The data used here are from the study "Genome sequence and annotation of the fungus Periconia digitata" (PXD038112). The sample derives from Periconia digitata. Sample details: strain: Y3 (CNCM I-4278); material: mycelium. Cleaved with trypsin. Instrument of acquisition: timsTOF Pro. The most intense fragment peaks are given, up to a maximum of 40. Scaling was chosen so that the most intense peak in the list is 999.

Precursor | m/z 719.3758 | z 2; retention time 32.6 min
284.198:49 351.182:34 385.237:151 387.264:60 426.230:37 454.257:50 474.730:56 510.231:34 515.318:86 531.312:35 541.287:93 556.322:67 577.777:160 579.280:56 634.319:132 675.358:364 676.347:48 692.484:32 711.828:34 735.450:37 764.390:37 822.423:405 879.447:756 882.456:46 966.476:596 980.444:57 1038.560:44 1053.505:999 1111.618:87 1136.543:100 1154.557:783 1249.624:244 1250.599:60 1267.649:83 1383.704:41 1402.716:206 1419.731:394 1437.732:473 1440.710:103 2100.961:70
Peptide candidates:
1. GLLTSSGFC[+57.0215]QVLR, 99%
Theoretical neutral mass: 1436.7446 Da; Intensity explained: 79%; Cleavages seen: 9 of 12; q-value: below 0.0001; From protein: Uncharacterized protein (PDIGIT_LOCUS6694, A0A9W4UCF4); Residues: 69-81; Order not shown by the fragments: G1-L2, V11-R13
Ion assignments: 387.264 [y3], 515.318 [y4], 675.358 [y5], 822.423 [y6], 879.447 [y7], 966.476 [y8], 1053.505 [y9], 1154.557 [y10], 577.777 [y10^2+], 1267.649 [y11], 634.319 [y11^2+], 284.198 [b3], 385.237 [b4], 474.730 [y8-H2O^2+], 1136.543 [y10-H2O], 1249.624 [y11-H2O], 1250.599 [y11-NH3], 454.257 [b5-H2O], 541.287 [b6-H2O], 1437.732 [p]